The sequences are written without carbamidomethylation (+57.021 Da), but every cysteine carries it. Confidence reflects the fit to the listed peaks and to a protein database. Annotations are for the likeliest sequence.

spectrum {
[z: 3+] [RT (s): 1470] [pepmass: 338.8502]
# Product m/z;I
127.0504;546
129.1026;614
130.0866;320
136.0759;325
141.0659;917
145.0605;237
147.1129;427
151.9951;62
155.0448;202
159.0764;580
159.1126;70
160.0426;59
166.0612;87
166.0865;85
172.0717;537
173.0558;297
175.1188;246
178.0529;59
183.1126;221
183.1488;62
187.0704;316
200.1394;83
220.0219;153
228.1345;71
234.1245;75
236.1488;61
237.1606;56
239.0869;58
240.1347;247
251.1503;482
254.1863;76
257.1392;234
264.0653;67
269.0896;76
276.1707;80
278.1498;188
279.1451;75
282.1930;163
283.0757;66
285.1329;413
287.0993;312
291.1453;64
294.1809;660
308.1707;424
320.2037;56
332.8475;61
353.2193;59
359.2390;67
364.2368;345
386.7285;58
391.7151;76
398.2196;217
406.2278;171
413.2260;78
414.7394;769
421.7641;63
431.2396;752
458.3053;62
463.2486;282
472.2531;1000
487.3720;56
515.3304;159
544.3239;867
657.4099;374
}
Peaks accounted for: 147.11: y1 | 294.18: y2 | 431.24: y3 | 544.32: y4 | 657.41: y5 | 414.74: y7(2+) | 472.25: y8(2+) | 187.07: b2 | 129.10: y1-H2O | 130.09: y1-NH3 | 276.17: y2-H2O | 413.23: y3-H2O | 406.23: y7-NH3(2+) | 463.25: y8-H2O(2+) | 159.08: a2 | 332.85: precursor-H2O(3+) | 145.06: internal DG-CO | 172.07: internal GN | 173.06: internal DG | 200.14: internal NI-CO | 228.13: internal NI | 251.15: internal IH | 257.14: internal HF-CO | 285.13: internal HF | 287.10: internal DGN | 364.24: internal IIH | 398.22: internal IHF
First choice: ADGNIIHFK [secure, 99%]
Modifications: none; Formula: C46H71N13O13; Explained intensity: 66%; Cleavages seen: 7 of 8; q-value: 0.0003; From protein: Nascent polypeptide-associated complex subunit beta (nacB, Q54TR8); Species: Dictyostelium discoideum; Stretches of unproven order: G3-N4

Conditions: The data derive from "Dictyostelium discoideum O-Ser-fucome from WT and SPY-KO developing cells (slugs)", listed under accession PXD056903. In terms of species, the sample is from Dictyostelium discoideum. The protein sample was treated with trypsin for digestion. Fragment spectra were generated by HCD and measured on Q Exactive Plus.